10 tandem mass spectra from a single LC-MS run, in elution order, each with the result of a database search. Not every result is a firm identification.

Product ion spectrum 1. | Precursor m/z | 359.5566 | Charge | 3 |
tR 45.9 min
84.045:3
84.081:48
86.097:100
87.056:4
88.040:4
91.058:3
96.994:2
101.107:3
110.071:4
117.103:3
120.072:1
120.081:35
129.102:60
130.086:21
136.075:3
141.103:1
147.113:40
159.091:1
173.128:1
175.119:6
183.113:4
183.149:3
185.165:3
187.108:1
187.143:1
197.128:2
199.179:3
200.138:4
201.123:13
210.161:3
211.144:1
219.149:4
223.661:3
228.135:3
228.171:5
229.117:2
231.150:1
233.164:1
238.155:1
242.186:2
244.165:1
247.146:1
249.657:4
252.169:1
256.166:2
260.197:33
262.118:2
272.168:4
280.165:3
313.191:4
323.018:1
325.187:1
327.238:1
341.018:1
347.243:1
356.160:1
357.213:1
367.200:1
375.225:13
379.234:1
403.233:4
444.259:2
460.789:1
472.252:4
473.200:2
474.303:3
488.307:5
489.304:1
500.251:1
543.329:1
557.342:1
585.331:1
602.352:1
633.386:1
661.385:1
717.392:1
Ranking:
1) VKVFNIDLK at M+1, probability 99%
Labelled peaks: Imm-L/I at 86.097; y1-18 at 129.102; Imm-K-17 at 84.081; y1 at 147.113; Imm-F at 120.081; y2 at 260.197; y1-17 at 130.086; internal-ID-28 at 201.123; y3 at 375.225; b2 at 228.171; y4 at 488.307; Imm-N at 87.056; internal-NI-28 at 200.138; Imm-D at 88.040; internal-VF-28 at 219.149; b4 at 474.303; internal-NI at 228.135; Imm-K at 101.107; b2-18 at 210.161; internal-FN at 262.118; y2-18 at 242.186; internal-ID at 229.117; b3 at 327.238; y3-18 at 357.213; y5 at 602.352; y5-17 at 585.331; internal-VF at 247.146; b2-17 at 211.144

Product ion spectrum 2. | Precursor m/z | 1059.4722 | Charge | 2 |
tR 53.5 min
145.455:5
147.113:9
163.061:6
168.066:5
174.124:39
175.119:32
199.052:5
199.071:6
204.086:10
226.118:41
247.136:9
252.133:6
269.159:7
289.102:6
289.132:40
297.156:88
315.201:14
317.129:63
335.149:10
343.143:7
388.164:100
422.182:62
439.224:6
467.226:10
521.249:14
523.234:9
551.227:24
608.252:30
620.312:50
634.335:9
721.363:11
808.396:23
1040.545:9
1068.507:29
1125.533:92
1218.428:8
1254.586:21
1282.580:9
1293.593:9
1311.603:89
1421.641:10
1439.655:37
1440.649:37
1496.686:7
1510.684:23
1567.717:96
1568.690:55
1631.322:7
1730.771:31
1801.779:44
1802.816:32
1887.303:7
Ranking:
1) [Carbamidomethyl]-VC[Carbamidomethyl]AYGAQGEGPYSSLVSC[Carbamidomethyl]R, probability 90%
Labelled peaks: b3 at 388.164; y15 at 1567.717; y10 at 1125.533; y12 at 1311.603; b2 at 317.129; y3 at 422.182; a2 at 289.132; y13+i at 1440.649; y13 at 1439.655; y1 at 175.119; y16 at 1730.771; b5 at 608.252; y9 at 1068.507; b4 at 551.227; y7 at 808.396; y14 at 1510.684; y11 at 1254.586; y4 at 521.249; y6 at 721.363; y13-18 at 1421.641; y2 at 335.149; y12-18 at 1293.593; a4 at 523.234; y5 at 634.335

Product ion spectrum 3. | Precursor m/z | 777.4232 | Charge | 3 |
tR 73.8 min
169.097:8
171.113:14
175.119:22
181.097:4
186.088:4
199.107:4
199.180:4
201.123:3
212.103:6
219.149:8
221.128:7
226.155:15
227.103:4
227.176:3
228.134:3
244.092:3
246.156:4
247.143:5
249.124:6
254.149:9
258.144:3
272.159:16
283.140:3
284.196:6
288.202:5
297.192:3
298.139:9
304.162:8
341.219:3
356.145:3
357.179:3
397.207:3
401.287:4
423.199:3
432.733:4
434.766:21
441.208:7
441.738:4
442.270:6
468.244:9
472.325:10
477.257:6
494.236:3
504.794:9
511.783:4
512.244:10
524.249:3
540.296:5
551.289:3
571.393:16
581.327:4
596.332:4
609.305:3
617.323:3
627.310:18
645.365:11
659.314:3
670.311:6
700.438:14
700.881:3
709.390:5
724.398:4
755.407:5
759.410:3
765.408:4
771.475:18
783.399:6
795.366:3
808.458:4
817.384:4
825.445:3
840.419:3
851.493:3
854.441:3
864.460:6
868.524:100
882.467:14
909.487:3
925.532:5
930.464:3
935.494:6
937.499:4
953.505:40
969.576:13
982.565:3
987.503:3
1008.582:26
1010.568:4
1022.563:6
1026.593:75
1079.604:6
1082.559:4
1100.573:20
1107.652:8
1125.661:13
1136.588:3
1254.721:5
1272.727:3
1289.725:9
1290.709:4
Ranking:
1) AVIGM[Carbamidomethyl]TAGATGAFVGTPAEVALIR, probability 40%
2) [Carbamidomethyl]-AVIGMTAGATGAFVGTPAEVALIR, probability 30%
3) something else, probability 30%
Labelled peaks, taking the likeliest candidate: y8 at 868.524; y10 at 1026.593; y10-18 at 1008.582; y1 at 175.119; y8(2+) at 434.766; y7 at 771.475; y5 at 571.393; y6 at 700.438; b2 at 171.113; y9 at 969.576; y11 at 1125.661; y4 at 472.325; y10-18(2+) at 504.794; internal-PAE at 298.139; internal-PAEVA at 468.244; internal-FV-28 at 219.149; internal-PA at 169.097; y11-18 at 1107.652; b3 at 284.196; internal-FV at 247.143; y12-18 at 1254.721; y2 at 288.202; internal-TP at 199.107; internal-LI-28 at 199.180; internal-TP-18 at 181.097; y3 at 401.287; internal-PAEVAL at 581.327; internal-VGT at 258.144; y12 at 1272.727; internal-LI at 227.176; internal-PAEV at 397.207; y8-17 at 851.493; b10 at 930.464; b4 at 341.219

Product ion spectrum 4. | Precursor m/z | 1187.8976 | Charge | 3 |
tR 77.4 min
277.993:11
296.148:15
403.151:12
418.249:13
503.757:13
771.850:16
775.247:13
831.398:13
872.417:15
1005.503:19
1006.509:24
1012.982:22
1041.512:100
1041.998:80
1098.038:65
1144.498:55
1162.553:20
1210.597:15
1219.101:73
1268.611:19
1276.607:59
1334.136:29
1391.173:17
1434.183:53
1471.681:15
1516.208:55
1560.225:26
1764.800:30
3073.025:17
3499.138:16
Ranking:
1) ISENSYSLDDLEIGPGQLSSSTFDSEKNESRR at M+1, probability 85%
2) something else, probability 15%
Labelled peaks: y19(2+) at 1041.512; y22(2+) at 1219.101; y20(2+) at 1098.038; y23(2+) at 1276.607; y26(2+) at 1434.183; y24(2+) at 1334.136; y8+i at 1006.509; y18(2+) at 1012.982; y21(2+) at 1162.553; y8 at 1005.503; y13(2+) at 771.850; y22-17(2+) at 1210.597; y3 at 418.249

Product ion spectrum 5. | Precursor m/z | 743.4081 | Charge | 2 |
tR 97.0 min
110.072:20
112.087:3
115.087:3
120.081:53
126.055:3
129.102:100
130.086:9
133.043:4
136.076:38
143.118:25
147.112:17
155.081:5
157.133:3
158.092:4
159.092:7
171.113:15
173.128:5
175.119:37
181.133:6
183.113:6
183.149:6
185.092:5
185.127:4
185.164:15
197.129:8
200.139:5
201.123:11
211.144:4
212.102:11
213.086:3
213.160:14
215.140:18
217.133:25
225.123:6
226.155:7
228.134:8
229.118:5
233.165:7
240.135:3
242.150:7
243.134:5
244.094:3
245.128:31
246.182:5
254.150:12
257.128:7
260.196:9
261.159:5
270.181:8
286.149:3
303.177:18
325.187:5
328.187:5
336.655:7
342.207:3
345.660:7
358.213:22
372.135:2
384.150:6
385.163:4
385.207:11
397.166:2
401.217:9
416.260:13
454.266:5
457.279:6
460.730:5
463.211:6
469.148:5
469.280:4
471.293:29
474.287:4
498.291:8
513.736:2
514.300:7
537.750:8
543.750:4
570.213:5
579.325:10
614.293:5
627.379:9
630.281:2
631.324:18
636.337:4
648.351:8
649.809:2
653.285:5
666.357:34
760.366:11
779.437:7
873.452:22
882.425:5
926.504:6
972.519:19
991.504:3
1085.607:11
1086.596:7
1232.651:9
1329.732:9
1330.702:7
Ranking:
1) [Carbamidomethyl]-VPFLVLEC[Carbamidomethyl]PNLK, probability 85%
2) something else, probability 15%
Labelled peaks: a1 at 129.102; Imm-F at 120.081; y4 at 471.293; internal-PFL at 358.213; y7 at 873.452; y8 at 972.519; y5 at 631.324; y1 at 147.112; b2 at 254.150; y9 at 1085.607; y6 at 760.366; y1-17 at 130.086; b3 at 401.217; y2 at 260.196; y11 at 1329.732; b4 at 514.300; a2 at 226.155; internal-PFLV at 457.279; y5-17 at 614.293; y4-17 at 454.266; internal-PNL at 325.187; Imm-C(cam) at 133.043; internal-C[Carbamidomethyl]PN at 372.135

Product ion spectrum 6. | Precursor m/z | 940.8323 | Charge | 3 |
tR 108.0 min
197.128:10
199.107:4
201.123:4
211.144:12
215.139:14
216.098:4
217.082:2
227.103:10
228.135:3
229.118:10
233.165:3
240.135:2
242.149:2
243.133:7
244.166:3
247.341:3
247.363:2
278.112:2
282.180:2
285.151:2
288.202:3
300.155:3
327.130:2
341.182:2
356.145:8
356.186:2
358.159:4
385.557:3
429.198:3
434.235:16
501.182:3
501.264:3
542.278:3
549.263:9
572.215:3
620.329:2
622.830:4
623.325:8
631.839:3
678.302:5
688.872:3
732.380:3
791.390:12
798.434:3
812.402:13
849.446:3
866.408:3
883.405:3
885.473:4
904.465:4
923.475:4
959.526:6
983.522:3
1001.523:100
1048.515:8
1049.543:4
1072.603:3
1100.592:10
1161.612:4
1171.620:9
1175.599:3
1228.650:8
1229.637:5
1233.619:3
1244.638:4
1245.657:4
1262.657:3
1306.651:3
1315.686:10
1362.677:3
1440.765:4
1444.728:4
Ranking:
1) ALDELKQSYLTLESGAVPLLEDTASR at M+1, probability 99%
Labelled peaks: y9 at 1001.523; y4 at 434.235; internal-LT at 215.139; y7 at 791.390; internal-PL at 211.144; y10 at 1100.592; internal-LD at 229.118; internal-VP at 197.128; y13 at 1315.686; y5 at 549.263; y11 at 1171.620; b9 at 1048.515; b11-17(2+) at 623.325; y12 at 1228.650; internal-EL at 243.133; y6 at 678.302; y14 at 1444.728; b11-18 at 1244.638; internal-LDE at 358.159; b11-18(2+) at 622.830; internal-QS at 216.098; internal-LD-28 at 201.123; b8 at 885.473; b10 at 1161.612; y8 at 904.465; b7 at 798.434; b3 at 300.155; y9-18 at 983.522; b5 at 542.278; b4 at 429.198; b11 at 1262.657; b11(2+) at 631.839; y9(2+) at 501.264; internal-GAV at 228.135; internal-ES at 217.082

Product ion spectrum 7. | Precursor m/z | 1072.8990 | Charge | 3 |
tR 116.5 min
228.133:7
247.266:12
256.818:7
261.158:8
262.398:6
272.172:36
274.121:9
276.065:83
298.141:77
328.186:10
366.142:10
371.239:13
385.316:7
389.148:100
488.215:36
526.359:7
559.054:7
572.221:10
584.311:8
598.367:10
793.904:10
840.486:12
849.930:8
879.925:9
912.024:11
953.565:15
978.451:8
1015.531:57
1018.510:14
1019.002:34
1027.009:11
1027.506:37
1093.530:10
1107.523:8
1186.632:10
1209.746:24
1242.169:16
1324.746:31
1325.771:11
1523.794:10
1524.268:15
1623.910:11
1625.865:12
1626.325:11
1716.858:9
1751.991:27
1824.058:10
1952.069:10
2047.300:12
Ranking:
1) DC[Carbamidomethyl]LVLNQGYLSEAGASLVDQKLELNIVPR at M+2, probability 85%
2) DC[Carbamidomethyl]LVLN[Deamidated]QGYLSEAGASLVDQKLELNIVPR at M+1, probability 10%
Labelled peaks, taking the likeliest candidate: b3 at 389.148; b2 at 276.065; b4 at 488.215; y2 at 272.172; y11 at 1324.746; y16 at 1751.991; y10 at 1209.746; y23-17(2+) at 1242.169; y8 at 953.565; y3 at 371.239; y7 at 840.486; y17(2+) at 912.024; y5 at 598.367; y22(2+) at 1186.632; y18 at 1952.069; internal-LVD at 328.186; internal-C[Carbamidomethyl]L at 274.121; internal-LN at 228.133

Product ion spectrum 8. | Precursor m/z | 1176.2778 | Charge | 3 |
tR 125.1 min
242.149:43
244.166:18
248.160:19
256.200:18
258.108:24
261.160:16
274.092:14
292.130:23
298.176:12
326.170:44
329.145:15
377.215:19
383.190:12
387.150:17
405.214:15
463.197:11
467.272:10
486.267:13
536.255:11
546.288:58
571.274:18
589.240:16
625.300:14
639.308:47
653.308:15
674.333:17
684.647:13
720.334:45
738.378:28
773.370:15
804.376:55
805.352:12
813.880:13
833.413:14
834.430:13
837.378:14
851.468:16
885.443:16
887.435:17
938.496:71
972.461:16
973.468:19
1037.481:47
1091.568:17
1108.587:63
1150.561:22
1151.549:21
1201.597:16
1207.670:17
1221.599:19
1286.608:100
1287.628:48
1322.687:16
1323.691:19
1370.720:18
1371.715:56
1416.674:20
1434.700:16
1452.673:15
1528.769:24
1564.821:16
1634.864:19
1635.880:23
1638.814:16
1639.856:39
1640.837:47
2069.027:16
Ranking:
1) VTYESEKAELAEQEIAVALQDVGISLVNNYTK at M+2, probability 80%
2) VTYESEKAELAEQEIAVALQ[Deamidated]DVGISLVNNYTK at M+1, probability 10%
Labelled peaks, taking the likeliest candidate: y8 at 938.496; y10 at 1108.587; y10-17(2+) at 546.288; b14(2+) at 804.376; y5 at 639.308; b9 at 1037.481; internal-AVA at 242.149; y6 at 738.378; y15+i at 1635.880; b10 at 1150.561; y12+i at 1323.691; b11 at 1221.599; y2 at 248.160; y15 at 1634.864; y10-17 at 1091.568; internal-EQE at 387.150; y11 at 1207.670; b16-18(2+) at 887.435; y7 at 851.468; y12 at 1322.687; internal-AEQ at 329.145; y7-17 at 834.430

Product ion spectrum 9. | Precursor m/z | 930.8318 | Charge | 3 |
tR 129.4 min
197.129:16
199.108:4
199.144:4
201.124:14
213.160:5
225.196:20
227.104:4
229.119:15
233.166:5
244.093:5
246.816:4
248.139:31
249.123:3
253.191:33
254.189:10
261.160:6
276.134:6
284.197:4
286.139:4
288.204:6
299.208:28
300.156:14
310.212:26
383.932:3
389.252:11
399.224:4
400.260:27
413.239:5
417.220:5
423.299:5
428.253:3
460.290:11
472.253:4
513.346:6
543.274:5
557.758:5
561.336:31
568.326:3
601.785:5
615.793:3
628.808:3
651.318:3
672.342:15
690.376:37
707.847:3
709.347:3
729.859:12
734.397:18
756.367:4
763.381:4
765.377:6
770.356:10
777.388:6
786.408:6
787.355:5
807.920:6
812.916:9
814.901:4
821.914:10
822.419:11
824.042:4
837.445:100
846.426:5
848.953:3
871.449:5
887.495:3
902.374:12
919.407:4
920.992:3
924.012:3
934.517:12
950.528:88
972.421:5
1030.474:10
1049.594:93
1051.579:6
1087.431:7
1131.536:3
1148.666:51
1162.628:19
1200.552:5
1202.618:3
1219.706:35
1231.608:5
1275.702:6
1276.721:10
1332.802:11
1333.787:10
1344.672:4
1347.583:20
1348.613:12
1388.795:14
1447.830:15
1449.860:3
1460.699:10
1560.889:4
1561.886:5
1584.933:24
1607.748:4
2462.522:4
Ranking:
1) [Carbamidomethyl]-IKEDEDDKTVLDLAVVLFETATLR, probability 60%
2) IK[Carbamidomethyl]EDEDDKTVLDLAVVLFETATLR, probability 15%
3) something else, probability 25%
Labelled peaks, taking the likeliest candidate: y7 at 837.445; y9 at 1049.594; y8 at 950.528; y10 at 1148.666; y6 at 690.376; y11 at 1219.706; y5 at 561.336; b2 at 299.208; a3 at 400.260; internal-LD at 229.119; b11(2+) at 672.342; y13 at 1447.830; internal-DLA at 300.156; internal-TV at 201.124; b12(2+) at 729.859; b7 at 902.374; y4 at 460.290; b14(2+)+i at 822.419; y3 at 389.252; y12 at 1332.802; b8 at 1030.474; b14(2+) at 821.914; b14-18(2+) at 812.916; y19-17(2+) at 1051.579; internal-LF at 261.160; y2 at 288.204; b13(2+) at 786.408; b13-18(2+) at 777.388; internal-LF-28 at 233.166; b15(2+) at 871.449; b6 at 787.355; internal-VL at 213.160; internal-LDLA at 413.239; y14+i at 1561.886; b4 at 543.274; b9-17(2+) at 557.758; internal-DLAV at 399.224; y14 at 1560.889; internal-VV at 199.144; internal-LAV at 284.197; b16(2+) at 920.992; b9 at 1131.536; b3 at 428.253; b10(2+) at 615.793

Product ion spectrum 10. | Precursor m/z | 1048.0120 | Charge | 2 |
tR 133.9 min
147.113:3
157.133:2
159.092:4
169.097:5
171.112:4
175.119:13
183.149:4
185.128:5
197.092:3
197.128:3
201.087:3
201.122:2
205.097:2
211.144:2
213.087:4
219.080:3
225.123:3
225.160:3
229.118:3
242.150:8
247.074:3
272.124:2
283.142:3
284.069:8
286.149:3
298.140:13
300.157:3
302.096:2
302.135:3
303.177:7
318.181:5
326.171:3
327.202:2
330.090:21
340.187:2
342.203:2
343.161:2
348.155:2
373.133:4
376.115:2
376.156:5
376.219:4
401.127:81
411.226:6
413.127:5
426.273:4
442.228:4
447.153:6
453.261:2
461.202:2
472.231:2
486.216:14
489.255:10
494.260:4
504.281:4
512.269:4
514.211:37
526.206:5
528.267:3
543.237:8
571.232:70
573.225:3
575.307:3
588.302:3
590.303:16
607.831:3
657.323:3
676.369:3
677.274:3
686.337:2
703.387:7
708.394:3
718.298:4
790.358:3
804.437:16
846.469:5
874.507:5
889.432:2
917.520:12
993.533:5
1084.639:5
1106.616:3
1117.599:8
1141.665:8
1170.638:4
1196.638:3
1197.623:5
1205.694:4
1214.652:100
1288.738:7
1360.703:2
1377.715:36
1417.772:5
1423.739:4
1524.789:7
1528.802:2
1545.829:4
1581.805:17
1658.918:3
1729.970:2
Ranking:
1) C[Pyro-carbamidomethyl]WALGFYPAEITLTWQR, probability 75%
2) something else, probability 25%
Labelled peaks: y10 at 1214.652; b3 at 401.127; b5 at 571.232; b4 at 514.211; y11 at 1377.715; b2 at 330.090; y13 at 1581.805; y6 at 804.437; y4 at 590.303; a4 at 486.216; internal-PAE at 298.140; y1 at 175.119; y7 at 917.520; y3 at 489.255; a5 at 543.237; internal-ALG at 242.150; y9 at 1117.599; y12 at 1524.789; y5 at 703.387; y2 at 303.177; internal-PAEI at 411.226; internal-PA at 169.097; internal-LGF at 318.181; internal-AL at 185.128; y10-17 at 1197.623; internal-LG at 171.112; Imm-W at 159.092; b6 at 718.298; a3 at 373.133; internal-PAEIT at 512.269; y2-17 at 286.149; internal-AE at 201.087; y10-18 at 1196.638; y10(2+) at 607.831; internal-AL-28 at 157.133; internal-YPAE at 461.202; a2 at 302.096; internal-GF at 205.097; y3-17 at 472.231

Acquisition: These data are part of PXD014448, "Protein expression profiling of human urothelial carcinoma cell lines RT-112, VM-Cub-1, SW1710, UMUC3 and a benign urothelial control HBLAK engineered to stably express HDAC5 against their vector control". Sample from Homo sapiens. The sample: strain: HBLAK; material: cultured cells; genotype: empty vector control; health: benign urothelial; medium: CnT-Prime epithelial culture medium. Digestion was done with trypsin. Which instrument and fragmentation? Q Exactive and HCD.